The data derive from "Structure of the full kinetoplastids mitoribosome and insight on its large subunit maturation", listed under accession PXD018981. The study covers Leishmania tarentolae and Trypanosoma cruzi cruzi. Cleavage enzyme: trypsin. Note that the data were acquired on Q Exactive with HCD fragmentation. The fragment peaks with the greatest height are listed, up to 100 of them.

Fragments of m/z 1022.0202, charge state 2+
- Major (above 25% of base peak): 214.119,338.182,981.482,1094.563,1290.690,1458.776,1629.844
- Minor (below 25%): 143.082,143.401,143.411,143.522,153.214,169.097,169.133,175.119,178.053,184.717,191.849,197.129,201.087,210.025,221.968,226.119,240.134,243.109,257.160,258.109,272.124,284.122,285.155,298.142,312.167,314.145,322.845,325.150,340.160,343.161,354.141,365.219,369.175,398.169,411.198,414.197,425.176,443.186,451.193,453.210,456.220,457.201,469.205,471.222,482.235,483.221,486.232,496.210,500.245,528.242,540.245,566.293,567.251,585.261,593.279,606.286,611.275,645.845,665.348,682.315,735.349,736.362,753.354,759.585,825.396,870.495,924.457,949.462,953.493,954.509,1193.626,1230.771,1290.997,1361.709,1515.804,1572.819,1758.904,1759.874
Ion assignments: 175.12 y1, 338.18 y2, 453.21 y3, 566.29 y4, 825.40 y6, 924.46 y7, 981.48 y8, 1094.56 y9, 1193.63 y10, 1290.69 y11, 645.85 y11^2+, 1361.71 y12, 1458.78 y13, 1515.80 y14, 1572.82 y15, 1629.84 y16, 1758.90 y17, 143.08 b2, 214.12 b3, 285.16 b4, 414.20 b5, 471.22 b6, 528.24 b7, 585.26 b8, 682.32 b9, 753.35 b10, 949.46 b12, 567.25 b8-H2O, 735.35 b10-H2O, 257.16 a4, 500.25 a7, 169.10 internal PA, 169.13 internal PV-CO, 197.13 internal PV, 201.09 internal AE, 226.12 internal GPA, 258.11 internal AEG, 272.12 internal AAE, 343.16 internal AAAE, 365.22 internal PAPV
Best hit: AAAAEGGGPAPVIGVC(+57.02)VLDYR
Certainty: almost certain
Alternatives: n/a
Mods: carbamidomethylation on C16 | Molecular formula: C89H143N25O28S | Theoretical neutral mass: 2042.0255 Da | Error: +0.2 ppm | Intensity explained: 75% | Bond coverage: 18 of 20 | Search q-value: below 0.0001 | From protein: DNA photolyase, putative (LtaPh_0903600, A0A640K9A1) | Location: 401-421 | Organism: Leishmania tarentolae | Stretches of unproven order: C16-V17